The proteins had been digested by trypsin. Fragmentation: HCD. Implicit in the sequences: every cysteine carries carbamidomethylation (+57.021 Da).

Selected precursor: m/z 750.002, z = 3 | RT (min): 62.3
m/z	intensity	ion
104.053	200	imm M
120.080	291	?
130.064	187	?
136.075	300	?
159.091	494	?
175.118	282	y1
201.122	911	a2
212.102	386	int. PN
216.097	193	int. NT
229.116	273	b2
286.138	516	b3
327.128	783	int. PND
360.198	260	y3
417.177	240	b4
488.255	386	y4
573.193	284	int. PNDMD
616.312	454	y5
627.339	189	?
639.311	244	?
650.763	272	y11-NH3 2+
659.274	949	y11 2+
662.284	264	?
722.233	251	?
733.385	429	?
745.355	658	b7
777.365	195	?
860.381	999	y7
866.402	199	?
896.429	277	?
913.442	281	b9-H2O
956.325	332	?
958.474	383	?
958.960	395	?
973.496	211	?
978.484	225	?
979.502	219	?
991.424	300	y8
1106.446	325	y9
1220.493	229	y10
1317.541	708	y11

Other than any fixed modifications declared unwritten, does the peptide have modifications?
No, none.

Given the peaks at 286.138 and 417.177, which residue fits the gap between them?
Delta = 131.039; match: methionine (M) (residue mass 131.040).

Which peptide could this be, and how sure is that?
DIGMLNTSVPNDMDEQQNAR [near certain]

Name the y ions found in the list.
y1, y3, y4, y5, y7, y8, y9, y10 and y11.

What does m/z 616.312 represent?
The peak at m/z 616.312 comes from y5, that is, the last 5 residues (QQNAR), charge 1+.

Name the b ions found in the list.
b2, b3, b4 and b7.

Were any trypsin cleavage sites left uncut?
The peptide contains none.